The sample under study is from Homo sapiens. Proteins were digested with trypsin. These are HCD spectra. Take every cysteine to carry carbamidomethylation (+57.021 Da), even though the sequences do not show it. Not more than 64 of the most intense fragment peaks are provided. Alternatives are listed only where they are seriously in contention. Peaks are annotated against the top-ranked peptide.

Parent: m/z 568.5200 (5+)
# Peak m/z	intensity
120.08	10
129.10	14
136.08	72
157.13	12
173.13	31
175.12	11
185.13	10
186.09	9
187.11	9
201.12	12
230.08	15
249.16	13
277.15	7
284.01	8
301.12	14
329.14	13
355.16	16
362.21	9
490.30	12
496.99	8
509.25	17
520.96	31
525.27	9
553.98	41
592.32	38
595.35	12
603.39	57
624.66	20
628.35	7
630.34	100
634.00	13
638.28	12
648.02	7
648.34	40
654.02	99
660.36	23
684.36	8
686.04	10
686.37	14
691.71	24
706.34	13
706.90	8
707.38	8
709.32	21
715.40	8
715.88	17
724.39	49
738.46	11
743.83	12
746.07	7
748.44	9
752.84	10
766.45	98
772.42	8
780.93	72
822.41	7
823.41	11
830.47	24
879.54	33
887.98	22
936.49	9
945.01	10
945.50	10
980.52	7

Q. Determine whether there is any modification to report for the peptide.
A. No, there is none to report.

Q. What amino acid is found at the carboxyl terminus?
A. R, arginine.

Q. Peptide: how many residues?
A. Residue count: 24.

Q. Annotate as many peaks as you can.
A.
175.12  y1
706.34  y6
660.36  y11²⁺
724.39  y12²⁺
780.93  y13²⁺
520.96  y13³⁺
830.47  y14²⁺
553.98  y14³⁺
887.98  y15²⁺
592.32  y15³⁺
945.01  y16²⁺
630.34  y16³⁺
980.52  y17²⁺
654.02  y17³⁺
691.71  y18³⁺
746.07  y19³⁺
490.30  b4
603.39  b5
766.45  b6
879.54  b7
715.88  y12-NH3²⁺
772.42  y13-NH3²⁺
936.49  y16-NH3²⁺
748.44  b6-H2O
738.46  a6
157.13  int LA-CO
185.13  int LA
186.09  int AN
230.08  int ND
249.16  int LY-CO
277.15  int LY
301.12  int AND
329.14  int NDV
362.21  int LTF
525.27  int TFLY
120.08  imm(F)
136.08  imm(Y)

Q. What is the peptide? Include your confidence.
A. KLTFLYLANDVIQNSKRKGPEFTR
Match probability: 99%
Other contenders: none in contention

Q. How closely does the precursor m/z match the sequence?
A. Referenced to the computed m/z of 568.5183, the error is +3.0 ppm.

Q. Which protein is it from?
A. Regulation of nuclear pre-mRNA domain-containing protein 1B (RPRD1B, Q9NQG5), residues 56 to 79.